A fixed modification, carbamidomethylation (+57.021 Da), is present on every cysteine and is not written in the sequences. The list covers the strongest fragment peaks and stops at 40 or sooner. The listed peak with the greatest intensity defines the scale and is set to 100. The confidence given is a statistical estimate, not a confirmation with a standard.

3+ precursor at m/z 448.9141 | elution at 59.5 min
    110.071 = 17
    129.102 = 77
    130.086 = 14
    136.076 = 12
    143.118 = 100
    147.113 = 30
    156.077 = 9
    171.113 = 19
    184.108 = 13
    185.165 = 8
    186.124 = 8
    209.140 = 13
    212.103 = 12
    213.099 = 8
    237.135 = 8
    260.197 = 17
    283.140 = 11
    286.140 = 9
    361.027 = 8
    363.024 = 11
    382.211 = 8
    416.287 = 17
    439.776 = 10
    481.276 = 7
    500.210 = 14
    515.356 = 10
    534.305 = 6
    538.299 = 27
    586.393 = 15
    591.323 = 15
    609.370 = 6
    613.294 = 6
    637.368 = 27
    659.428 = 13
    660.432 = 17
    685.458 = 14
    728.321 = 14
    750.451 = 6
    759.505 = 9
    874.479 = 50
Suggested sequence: GIDGKPSVGPVYR
Estimated probability: 90%
Chemical formula: C60H97N17O18 | Precursor mass error: +0.5 ppm
Assigned peaks:
    110.071 = 17 ?
    129.102 = 77 ?
    130.086 = 14 ?
    136.076 = 12 immonium Y
    143.118 = 100 a2
    147.113 = 30 ?
    156.077 = 9 ?
    171.113 = 19 b2
    184.108 = 13 ?
    185.165 = 8 ?
    186.124 = 8 ?
    209.140 = 13 ?
    212.103 = 12 ?
    213.099 = 8 ?
    237.135 = 8 ?
    260.197 = 17 ?
    283.140 = 11 ?
    286.140 = 9 b3
    361.027 = 8 ?
    363.024 = 11 ?
    382.211 = 8 ?
    416.287 = 17 ?
    439.776 = 10 ?
    481.276 = 7 ?
    500.210 = 14 ?
    515.356 = 10 ?
    534.305 = 6 y4
    538.299 = 27 ?
    586.393 = 15 ?
    591.323 = 15 y5
    609.370 = 6 ?
    613.294 = 6 ?
    637.368 = 27 ?
    659.428 = 13 ?
    660.432 = 17 ?
    685.458 = 14 ?
    728.321 = 14 ?
    750.451 = 6 ?
    759.505 = 9 ?
    874.479 = 50 y8

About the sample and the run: The sample was prepared from Arabidopsis thaliana. The sample: strain: Col-0; material: flower buds. Proteins were digested with trypsin. Run on Q Exactive.